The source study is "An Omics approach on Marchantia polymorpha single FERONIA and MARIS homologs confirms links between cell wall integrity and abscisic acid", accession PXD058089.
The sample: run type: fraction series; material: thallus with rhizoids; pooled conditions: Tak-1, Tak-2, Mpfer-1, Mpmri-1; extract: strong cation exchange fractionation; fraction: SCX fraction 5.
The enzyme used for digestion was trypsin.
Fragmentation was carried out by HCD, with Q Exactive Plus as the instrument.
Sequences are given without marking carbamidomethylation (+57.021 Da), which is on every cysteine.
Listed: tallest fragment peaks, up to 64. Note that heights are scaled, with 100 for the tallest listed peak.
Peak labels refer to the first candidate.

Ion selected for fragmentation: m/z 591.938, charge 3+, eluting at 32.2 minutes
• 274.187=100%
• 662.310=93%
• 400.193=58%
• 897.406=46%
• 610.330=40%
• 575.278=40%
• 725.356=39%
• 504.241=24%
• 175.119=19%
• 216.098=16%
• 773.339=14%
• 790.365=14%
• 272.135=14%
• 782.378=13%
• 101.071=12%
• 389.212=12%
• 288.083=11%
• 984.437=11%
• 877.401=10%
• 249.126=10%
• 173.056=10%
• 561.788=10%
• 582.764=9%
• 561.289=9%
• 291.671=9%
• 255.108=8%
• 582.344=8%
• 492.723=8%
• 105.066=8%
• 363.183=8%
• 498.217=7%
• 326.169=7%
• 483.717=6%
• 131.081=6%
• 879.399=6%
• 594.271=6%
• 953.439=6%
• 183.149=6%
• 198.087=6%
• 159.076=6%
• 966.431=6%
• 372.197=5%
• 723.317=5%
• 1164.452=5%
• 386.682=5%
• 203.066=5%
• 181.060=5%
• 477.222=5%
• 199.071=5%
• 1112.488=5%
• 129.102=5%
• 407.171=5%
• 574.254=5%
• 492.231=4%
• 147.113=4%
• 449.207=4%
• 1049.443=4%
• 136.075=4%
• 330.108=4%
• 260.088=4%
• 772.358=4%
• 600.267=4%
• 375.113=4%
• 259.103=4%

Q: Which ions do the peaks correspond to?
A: {"175.119": "y1+ +R", "274.187": "y2+ +V", "389.212": "y3+ +D", "504.241": "y4+ +D", "575.278": "y5+ +A", "662.310": "y6+ +S", "790.365": "y7+ +Q", "877.401": "y8+ +S", "1049.443": "y10+ +GD", "272.135": "b2+ +DR", "400.193": "b3+ +Q", "249.126": "b4++ +P", "610.330": "b5+ +L", "725.356": "b6+ +D", "363.183": "b6++", "782.378": "b7+ +G", "897.406": "b8+ +D", "449.207": "b8++", "984.437": "b9+ +S", "492.723": "b9++", "1112.488": "b10+ +Q", "600.267": "b11++ +S", "772.358": "y7-H2O+", "773.339": "y7-NH3+", "386.682": "y7-H2O++", "255.108": "b2-NH3+", "879.399": "b8-H2O+", "966.431": "b9-H2O+", "483.717": "b9-H2O++", "372.197": "a3+", "131.081": "internal-SA-CO", "159.076": "internal-SA", "173.056": "internal-DG", "198.087": "internal-SQ-H2O", "203.066": "internal-DS", "216.098": "internal-SQ", "260.088": "internal-GDS", "288.083": "internal-DGD", "326.169": "internal-PLD", "375.113": "internal-DGDS", "498.217": "internal-PLDGD", "101.071": "Imm-Q"}

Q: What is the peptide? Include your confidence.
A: {"DRQPLDGDSQSADDVR": 0.99}